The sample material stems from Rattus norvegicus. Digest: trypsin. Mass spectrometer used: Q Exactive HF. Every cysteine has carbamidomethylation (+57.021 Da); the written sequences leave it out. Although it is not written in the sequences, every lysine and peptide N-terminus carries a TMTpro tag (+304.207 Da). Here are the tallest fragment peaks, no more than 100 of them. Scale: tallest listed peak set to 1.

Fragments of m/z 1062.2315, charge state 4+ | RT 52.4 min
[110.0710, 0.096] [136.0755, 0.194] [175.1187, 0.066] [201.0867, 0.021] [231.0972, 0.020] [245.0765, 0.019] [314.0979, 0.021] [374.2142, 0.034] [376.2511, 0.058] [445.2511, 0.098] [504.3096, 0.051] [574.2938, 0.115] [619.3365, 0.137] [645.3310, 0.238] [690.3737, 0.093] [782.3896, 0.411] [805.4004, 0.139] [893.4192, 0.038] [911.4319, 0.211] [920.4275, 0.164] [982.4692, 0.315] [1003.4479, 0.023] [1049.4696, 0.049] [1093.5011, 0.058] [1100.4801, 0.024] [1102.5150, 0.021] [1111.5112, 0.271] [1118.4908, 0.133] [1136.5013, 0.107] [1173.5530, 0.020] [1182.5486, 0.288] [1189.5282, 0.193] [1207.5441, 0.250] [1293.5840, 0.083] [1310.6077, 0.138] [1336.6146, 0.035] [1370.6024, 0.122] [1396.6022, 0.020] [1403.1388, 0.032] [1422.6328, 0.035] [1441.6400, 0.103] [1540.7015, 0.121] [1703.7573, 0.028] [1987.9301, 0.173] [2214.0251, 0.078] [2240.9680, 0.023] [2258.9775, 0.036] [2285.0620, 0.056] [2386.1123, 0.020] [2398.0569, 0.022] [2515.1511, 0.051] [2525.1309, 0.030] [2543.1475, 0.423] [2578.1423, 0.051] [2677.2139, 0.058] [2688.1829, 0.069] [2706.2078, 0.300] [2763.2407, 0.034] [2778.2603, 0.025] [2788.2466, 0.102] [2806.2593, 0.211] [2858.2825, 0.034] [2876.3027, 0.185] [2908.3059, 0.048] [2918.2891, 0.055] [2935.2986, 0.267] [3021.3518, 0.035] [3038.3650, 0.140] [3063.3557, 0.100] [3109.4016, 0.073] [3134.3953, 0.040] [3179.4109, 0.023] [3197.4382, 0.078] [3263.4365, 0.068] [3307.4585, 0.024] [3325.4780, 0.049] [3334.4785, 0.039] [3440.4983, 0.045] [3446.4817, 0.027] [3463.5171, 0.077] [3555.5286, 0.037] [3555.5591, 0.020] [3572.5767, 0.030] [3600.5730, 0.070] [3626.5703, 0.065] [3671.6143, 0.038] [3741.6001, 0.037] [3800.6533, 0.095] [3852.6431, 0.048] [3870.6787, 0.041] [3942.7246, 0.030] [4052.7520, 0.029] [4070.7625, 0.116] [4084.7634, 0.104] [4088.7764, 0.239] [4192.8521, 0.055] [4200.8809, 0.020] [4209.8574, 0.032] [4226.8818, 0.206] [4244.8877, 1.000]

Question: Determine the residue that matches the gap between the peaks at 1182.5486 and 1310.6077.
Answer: Subtraction gives 128.0591, which matches the residue mass of glutamine (Q) (128.0586).

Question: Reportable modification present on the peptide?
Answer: Modifications to report: none.

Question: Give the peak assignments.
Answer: {"y(1) +R": 175.12, "y(3) +AQ": 374.21, "y(4) +A": 445.25, "y(5) +E": 574.29, "y(6) +A": 645.33, "y(7) +H": 782.39, "y(8) +E": 911.43, "y(9) +A": 982.47, "y(10) +E": 1111.51, "y(11) +A": 1182.55, "y(12) +Q": 1310.61, "y(15) +YTE": 1703.76, "y(20)": 2258.98, "y(22) +YR": 2578.14, "y(24)(2+) +VQ": 1403.14, "y(25) +A": 2876.30, "y(28) +SAY": 3197.44, "y(34)": 3870.68, "b(1) +A": 376.25, "b(2) +Q": 504.31, "b(3) +D": 619.34, "b(4) +A": 690.37, "b(5) +D": 805.40, "b(6) +D": 920.43, "b(7) +E": 1049.47, "b(8) +S": 1136.50, "b(9) +A": 1207.54, "b(10) +Y": 1370.60, "b(11) +A": 1441.64, "b(12) +V": 1540.70, "b(15) +QYR": 1987.93, "b(17) +PE": 2214.03, "b(18) +A": 2285.06, "b(20) +EE": 2543.15, "b(21) +Y": 2706.21, "y(8)-H2O": 893.42, "y(10)-H2O": 1093.50, "y(12)-NH3": 1293.58, "y(13)-NH3": 1422.63, "y(20)-H2O": 2240.97, "y(21)-NH3": 2398.06, "y(24)-NH3": 2788.25, "y(25)-H2O": 2858.28, "y(26)-H2O": 3021.35, "y(28)-H2O": 3179.41, "y(34)-H2O": 3852.64, "b(8)-H2O": 1118.49, "b(9)-H2O": 1189.53, "b(20)-H2O": 2525.13, "b(21)-H2O": 2688.18, "b(23)-H2O": 2918.29, "b(28)-H2O": 3446.48, "a(20)": 2515.15, "internal EA": 201.09, "internal TE": 231.10, "internal DE": 245.08, "Imm-H": 110.07, "Imm-Y": 136.08}

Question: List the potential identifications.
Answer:
1. AQDADDESAYAVQYRPEAEEYTEQAEAEHAEAAQR, probability 99%

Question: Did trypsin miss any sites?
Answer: Zero.

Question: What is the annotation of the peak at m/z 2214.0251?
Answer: At m/z 2214.0251: b(17), corresponding to the first 17 residues (AQDADDESAYAVQYRPE), charge 1+.

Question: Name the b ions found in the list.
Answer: b1, b2, b3, b4, b5, b6, b7, b8, b9, b10, b11, b12, b15, b17, b18, b20 and b21.

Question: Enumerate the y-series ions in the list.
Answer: y1, y3, y4, y5, y6, y7, y8, y9, y10, y11, y12, y15, y20, y22, y24, y25, y28 and y34.